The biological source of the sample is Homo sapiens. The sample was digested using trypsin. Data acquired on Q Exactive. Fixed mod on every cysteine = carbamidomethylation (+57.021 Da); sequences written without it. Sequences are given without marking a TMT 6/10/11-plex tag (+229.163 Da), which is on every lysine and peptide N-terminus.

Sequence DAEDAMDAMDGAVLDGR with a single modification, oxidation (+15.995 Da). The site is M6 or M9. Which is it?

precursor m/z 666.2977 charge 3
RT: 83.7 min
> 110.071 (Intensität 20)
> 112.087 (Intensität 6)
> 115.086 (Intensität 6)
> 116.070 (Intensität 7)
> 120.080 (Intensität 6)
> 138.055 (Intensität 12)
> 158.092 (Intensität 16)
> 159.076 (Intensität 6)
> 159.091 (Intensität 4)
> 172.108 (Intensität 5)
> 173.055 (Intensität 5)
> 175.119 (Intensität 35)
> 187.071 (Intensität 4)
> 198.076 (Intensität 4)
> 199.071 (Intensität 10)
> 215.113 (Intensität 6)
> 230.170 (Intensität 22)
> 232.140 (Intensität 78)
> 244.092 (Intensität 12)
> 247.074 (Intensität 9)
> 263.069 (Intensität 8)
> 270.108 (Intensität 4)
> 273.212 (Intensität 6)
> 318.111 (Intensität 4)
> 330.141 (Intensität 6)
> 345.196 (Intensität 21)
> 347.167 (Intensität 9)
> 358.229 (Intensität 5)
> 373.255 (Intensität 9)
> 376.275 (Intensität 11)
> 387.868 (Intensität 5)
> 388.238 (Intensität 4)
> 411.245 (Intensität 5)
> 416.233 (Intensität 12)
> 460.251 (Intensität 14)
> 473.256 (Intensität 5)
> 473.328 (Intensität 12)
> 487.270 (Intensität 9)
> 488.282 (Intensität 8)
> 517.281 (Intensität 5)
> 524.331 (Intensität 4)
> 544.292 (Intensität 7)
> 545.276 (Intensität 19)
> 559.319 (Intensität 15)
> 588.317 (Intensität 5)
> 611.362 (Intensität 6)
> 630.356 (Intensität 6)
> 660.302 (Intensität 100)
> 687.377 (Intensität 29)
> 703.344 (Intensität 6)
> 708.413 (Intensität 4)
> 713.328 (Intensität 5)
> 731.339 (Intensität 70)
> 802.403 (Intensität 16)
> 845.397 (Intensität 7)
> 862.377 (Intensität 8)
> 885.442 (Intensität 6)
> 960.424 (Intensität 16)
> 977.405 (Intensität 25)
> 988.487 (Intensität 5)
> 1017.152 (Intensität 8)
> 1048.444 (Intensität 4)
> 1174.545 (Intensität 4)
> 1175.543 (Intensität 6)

Compatible with b6 at 862.377, b7 at 977.405 and b8 at 1048.444: M9. Not compatible: M6. The site of modification is M9; the peptide is DAEDAMDAM[Oxidation]DGAVLDGR.

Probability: 0.99
Fragment ions: 112.09 -> imm(R-NH3); 158.09 -> y1-NH3; 159.08 -> int(DA-CO); 173.06 -> int(DG); 175.12 -> y1; 187.07 -> int(DA); 215.11 -> y2-NH3; 230.17 -> cleaved tag; 232.14 -> y2; 244.09 -> int(DGA); 247.07 -> int(MD); 263.07 -> int(M[Oxidation]D); 318.11 -> int(DAM); 330.14 -> y3-NH3; 345.20 -> b1; 347.17 -> y3; 388.24 -> a2; 416.23 -> b2; 460.25 -> y4; 517.28 -> a3; 545.28 -> b3; 559.32 -> y5; 630.36 -> y6; 660.30 -> b4; 687.38 -> y7; 703.34 -> a5; 713.33 -> b5-H2O; 731.34 -> b5; 802.40 -> y8; 862.38 -> b6; 885.44 -> y9-CH4SO; 977.41 -> b7; 1048.44 -> b8
Likely co-fragmented peptide: DQAWDDVVR, 2+, precursor 666.84. Ions: 373.26 -> y3; 473.26 -> b2; 488.28 -> y4; 544.29 -> b3; 845.40 -> b5; 960.42 -> b6; 988.49 -> y8